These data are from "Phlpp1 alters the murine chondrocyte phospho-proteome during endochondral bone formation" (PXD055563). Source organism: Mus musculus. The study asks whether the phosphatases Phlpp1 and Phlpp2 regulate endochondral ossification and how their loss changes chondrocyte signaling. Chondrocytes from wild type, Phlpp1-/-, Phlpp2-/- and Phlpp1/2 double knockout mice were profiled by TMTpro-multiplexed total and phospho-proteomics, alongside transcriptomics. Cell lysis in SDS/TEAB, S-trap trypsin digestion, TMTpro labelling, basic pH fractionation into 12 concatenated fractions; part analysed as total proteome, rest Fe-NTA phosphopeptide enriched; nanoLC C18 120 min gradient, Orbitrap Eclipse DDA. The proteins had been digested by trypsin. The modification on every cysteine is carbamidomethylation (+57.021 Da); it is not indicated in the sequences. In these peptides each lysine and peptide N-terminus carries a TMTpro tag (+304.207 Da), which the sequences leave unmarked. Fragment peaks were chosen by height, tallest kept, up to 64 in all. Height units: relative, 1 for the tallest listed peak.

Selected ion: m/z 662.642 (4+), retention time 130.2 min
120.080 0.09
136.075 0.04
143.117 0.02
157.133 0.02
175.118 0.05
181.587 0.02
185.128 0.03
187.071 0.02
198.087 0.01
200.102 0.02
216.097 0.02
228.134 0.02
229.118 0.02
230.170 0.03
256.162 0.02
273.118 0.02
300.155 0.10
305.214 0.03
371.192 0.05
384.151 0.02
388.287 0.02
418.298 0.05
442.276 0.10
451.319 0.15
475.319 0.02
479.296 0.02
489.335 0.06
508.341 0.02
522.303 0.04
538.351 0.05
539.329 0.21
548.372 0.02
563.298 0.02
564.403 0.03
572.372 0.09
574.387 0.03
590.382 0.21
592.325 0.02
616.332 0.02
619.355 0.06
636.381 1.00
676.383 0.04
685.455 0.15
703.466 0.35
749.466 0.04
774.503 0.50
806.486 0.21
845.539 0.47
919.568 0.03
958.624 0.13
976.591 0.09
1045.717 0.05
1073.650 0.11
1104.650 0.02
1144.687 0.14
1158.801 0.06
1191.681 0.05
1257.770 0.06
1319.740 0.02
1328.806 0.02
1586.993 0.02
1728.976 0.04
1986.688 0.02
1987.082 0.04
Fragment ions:
m/z 636.381: y6
m/z 774.503: b5
m/z 845.539: b6
m/z 703.466: b4
m/z 806.486: y8
m/z 539.329: y5
m/z 590.382: b3
m/z 685.455: b4-H2O
m/z 1144.687: b9
m/z 958.624: b7
m/z 1073.650: b8
m/z 300.155: int. ALD
m/z 442.276: y4
m/z 572.372: b3-H2O
m/z 976.591: y10
m/z 619.355: y6-NH3
m/z 1257.770: b10
m/z 489.335: b2
m/z 371.192: int. AALD
m/z 418.298: b1
m/z 1191.681: y12
m/z 175.118: y1
m/z 522.303: y5-NH3
m/z 1728.976: b15
m/z 749.466: y7
m/z 305.214: intact tag
m/z 185.128: int. LA
m/z 919.568: y9
m/z 273.118: int. SQG
m/z 216.097: int. QS
m/z 229.118: int. LD
m/z 1104.650: y11
m/z 200.102: int. AQ
m/z 157.133: int. LA-CO
m/z 228.134: int. GLG
m/z 1319.740: y13
m/z 187.071: int. DA
m/z 1328.806: b11
m/z 198.087: int. QS-H2O
Top candidate: LATLAALDALAQSQGLGLPPPAVR [0.99]
PTMs: only the fixed ones
Chemical formula: C113[13C]7H204N30[15N]2O34
Monoisotopic mass: 2646.5393 Da
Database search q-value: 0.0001
From protein: Cullin-associated NEDD8-dissociated protein 2 (Cand2, Q6ZQ73)
Organism: Mus musculus
Observed mass: 2646.539 Da
Order not shown by the fragments: P21-V23